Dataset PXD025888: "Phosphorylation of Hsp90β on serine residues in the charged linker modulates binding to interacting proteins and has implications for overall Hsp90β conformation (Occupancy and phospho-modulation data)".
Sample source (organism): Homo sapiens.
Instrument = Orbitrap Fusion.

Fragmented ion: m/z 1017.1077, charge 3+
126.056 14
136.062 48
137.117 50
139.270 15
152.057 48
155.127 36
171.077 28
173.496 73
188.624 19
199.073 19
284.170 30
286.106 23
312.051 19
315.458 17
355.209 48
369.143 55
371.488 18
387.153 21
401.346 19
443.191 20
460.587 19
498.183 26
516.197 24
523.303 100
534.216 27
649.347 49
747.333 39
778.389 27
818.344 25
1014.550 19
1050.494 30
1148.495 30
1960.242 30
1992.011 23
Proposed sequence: no peptide assigned
Precursor neutral mass: 3048.301 Da